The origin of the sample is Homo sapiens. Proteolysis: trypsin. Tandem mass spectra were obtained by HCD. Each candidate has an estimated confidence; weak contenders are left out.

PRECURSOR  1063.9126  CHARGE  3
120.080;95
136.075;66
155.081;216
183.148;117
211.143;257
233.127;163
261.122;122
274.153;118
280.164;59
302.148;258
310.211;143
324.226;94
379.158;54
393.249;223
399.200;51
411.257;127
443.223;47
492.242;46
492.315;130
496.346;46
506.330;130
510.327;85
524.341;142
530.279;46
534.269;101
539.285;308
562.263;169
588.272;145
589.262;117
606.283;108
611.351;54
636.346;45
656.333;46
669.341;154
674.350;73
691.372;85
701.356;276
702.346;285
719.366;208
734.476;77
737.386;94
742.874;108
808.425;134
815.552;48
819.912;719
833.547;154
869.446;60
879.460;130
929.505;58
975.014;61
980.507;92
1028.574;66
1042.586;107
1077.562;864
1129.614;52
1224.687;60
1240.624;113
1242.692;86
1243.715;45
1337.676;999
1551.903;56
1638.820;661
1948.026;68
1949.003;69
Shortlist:
* GGINTYIPLISLPLVPGFPYPTAATTAAAFR | 0.99
Mods: none
Mass error: -3.6 ppm
Bond coverage: 18 of 30
From protein: RNA binding protein fox-1 homolog 2 (RBFOX2, O43251)
Neutral mass: 3188.716 Da
Order not fixed by the main ion series: G1-T5, P8-L9, P13-L14, P16-G17, T26-R31
Fragment ions: 1337.68 = y13+, 1077.56 = y11+, 819.91 = y16++, 1638.82 = y16+, 539.29 = y11++, 702.35 = b7-NH3+, 701.36 = b7-H2O+, 302.15 = PGF internal, 211.14 = IP internal, 155.08 = PG internal, 719.37 = b7+, 562.26 = PGFPY internal, 233.13 = PY-CO internal, 669.34 = y13++, 588.27 = b6-H2O+, 310.21 = PLV internal, 524.34 = PLISL internal, 808.43 = y8+, 879.46 = y9+, 411.26 = PLIS internal, 261.12 = PY internal, 589.26 = b6-NH3+, 183.15 = IP-CO internal, 1240.62 = y12+, 742.87 = y14++, 606.28 = b6+, 1042.59 = b10+, 120.08 = immonium F, 737.39 = y7+, 324.23 = IPL internal, 980.51 = y10+, 1242.69 = b12+, 691.37 = a7+, 1948.03 = y19+, 136.08 = immonium Y, 1224.69 = b12-H2O+, 869.45 = y17++, 929.51 = b9+, 1551.90 = b15+, 379.16 = NTY internal, 611.35 = PLVPGF internal, 1129.61 = b11+, 399.20 = PGFP internal, 443.22 = b5+, 530.28 = y11-H2O++, 492.24 = INTY internal, 636.35 = y6+